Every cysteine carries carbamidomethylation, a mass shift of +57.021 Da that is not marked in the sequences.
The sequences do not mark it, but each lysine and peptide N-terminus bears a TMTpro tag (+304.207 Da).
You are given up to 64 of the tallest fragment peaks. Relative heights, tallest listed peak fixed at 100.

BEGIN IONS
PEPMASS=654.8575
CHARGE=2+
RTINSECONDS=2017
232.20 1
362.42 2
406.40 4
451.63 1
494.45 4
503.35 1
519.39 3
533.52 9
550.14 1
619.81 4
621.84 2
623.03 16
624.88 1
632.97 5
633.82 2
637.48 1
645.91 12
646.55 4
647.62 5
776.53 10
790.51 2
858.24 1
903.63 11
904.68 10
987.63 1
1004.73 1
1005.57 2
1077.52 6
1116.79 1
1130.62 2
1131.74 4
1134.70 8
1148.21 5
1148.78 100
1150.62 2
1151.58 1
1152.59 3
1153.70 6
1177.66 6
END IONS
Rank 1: TLQEQTER (0.99)
Elemental formula: C48[13C]7H94N14[15N]2O20
Error: -0.1 ppm
Matched intensity: 25%
Bonds covered: 6 of 7
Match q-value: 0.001
Residues the ladder does not order: Q5-T6
Peak identities:
645.91 → precursor-H2O++
903.63 → y7
776.53 → b4
533.52 → y4
1134.70 → b7
647.62 → b3
406.40 → b1
519.39 → b2
1005.57 → b6
790.51 → y6

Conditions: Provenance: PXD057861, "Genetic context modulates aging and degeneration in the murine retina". Species of origin: Mus musculus. Sample conditions: material: retina; mixed conditions: nine mouse strains at 4, 12 and 18 months, both sexes, plus pooled carrier channel. Enzyme used for proteolysis: trypsin. Instrument: Orbitrap Eclipse (fragmentation by CID). Fragment tolerance: 0.5 m/z.